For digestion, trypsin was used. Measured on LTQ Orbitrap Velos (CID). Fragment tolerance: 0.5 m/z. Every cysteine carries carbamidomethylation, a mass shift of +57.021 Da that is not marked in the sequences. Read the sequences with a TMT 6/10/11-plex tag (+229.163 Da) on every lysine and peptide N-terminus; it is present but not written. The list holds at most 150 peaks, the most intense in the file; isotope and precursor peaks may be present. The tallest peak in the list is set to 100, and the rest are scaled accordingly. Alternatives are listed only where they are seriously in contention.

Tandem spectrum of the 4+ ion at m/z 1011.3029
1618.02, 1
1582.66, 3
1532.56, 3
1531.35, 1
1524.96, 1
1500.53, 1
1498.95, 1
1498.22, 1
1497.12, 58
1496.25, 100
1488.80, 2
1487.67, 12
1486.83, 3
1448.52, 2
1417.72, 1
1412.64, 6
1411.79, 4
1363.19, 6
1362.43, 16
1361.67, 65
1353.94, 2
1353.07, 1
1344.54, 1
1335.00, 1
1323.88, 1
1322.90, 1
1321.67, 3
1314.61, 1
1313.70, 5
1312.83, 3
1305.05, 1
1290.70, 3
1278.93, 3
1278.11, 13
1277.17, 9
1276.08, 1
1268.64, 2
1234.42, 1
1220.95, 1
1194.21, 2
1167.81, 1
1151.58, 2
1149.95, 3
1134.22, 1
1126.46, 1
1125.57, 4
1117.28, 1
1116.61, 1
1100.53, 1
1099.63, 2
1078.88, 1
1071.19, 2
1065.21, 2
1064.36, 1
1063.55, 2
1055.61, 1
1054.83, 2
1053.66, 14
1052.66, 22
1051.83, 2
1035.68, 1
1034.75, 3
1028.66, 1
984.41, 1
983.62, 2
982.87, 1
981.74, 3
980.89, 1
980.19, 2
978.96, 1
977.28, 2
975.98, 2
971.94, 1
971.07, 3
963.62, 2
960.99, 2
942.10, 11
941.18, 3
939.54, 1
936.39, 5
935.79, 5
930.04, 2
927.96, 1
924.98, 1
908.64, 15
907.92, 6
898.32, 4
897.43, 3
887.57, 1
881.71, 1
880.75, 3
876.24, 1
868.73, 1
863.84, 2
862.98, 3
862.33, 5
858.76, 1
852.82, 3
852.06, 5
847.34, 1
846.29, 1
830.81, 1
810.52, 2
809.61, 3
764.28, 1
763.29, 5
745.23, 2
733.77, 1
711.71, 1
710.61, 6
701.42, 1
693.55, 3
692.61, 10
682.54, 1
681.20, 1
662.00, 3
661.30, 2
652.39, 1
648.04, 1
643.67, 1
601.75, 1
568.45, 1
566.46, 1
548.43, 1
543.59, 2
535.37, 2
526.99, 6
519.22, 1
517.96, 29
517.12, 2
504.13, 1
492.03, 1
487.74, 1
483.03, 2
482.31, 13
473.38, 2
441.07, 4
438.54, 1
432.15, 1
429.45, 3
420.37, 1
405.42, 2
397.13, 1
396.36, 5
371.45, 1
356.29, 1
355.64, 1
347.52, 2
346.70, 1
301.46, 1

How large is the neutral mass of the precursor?
4041.182 Da, calculated as (m/z − 1.00728) × 4.

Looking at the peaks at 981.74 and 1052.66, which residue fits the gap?
The two peaks differ by 70.92; this matches alanine (A), residue mass 71.04.

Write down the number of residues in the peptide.
The peptide is 38 residues long.

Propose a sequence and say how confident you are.
AAGPPSVATAPATPAPASTAANFAPTPKPDSVEAALIR
Estimated confidence: very high
Also possible: none close

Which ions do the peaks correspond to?
y28++ 1496.25, y25++ 1361.67, b10-H2O++ 517.96, b10 1052.66, b10 iso1 1053.66, y28-NH3++ 1487.67, y23++ 1277.17, y26++ 1411.79, y16++ 971.07, b9 981.74, y24++ 1312.83, b7 809.61, b13 1321.67, b3 429.45, y18++ 1063.55, b9-H2O 963.62, b7 iso1 810.52, b9 iso1 982.87

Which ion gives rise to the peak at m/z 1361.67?
What appears at m/z 1361.67 is y25++, namely the last 25 residues (PAPASTAANFAPTPKPDSVEAALIR), charge 2+.

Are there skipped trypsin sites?
It has none.

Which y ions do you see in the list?
y16, y18, y23, y24, y25, y26 and y28.

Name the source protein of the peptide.
Uncharacterized protein (PCAL00307_LOCUS18206, A0A7S4A405), residues 112 to 149; number of other genes with the same peptide: 1.